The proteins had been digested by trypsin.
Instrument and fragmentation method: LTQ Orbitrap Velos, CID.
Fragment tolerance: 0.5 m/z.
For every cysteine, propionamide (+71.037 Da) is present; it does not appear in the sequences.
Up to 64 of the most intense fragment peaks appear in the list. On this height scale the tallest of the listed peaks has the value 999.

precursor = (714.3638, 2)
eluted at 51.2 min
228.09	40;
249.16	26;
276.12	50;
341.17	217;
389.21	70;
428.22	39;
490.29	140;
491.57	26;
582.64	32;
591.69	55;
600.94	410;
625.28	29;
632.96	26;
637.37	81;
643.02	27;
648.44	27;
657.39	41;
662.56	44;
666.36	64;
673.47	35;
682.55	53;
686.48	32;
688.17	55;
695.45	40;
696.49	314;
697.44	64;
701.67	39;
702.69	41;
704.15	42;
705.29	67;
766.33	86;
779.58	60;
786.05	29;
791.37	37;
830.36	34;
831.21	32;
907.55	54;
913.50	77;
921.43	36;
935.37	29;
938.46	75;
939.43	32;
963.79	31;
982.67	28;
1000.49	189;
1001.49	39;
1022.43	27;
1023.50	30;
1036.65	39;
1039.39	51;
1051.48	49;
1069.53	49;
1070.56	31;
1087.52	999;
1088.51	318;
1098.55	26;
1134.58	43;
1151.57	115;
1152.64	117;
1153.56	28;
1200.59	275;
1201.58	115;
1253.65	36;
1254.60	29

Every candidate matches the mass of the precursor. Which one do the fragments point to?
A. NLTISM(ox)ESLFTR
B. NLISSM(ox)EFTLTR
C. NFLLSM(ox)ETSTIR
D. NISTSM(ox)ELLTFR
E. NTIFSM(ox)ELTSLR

Which one? B, NLISSM(ox)EFTLTR.

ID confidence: 0.99
Assignments: 228.09 b2; 276.12 y2; 341.17 b3; 389.21 y3; 428.22 b4; 490.29 y4; 600.94 y10(2+); 637.37 y5; 657.39 y11(2+); 766.33 y6; 791.37 b7; 913.50 y7; 921.43 b8-NH3; 938.46 b8; 939.43 b8+i; 1000.49 y8; 1001.49 y8+i; 1022.43 b9-NH3; 1039.39 b9; 1069.53 y9-H2O; 1087.52 y9; 1088.51 y9+i; 1134.58 b10-H2O; 1152.64 b10; 1153.56 b10+i; 1200.59 y10; 1201.58 y10+i; 1253.65 b11; 1254.60 b11+i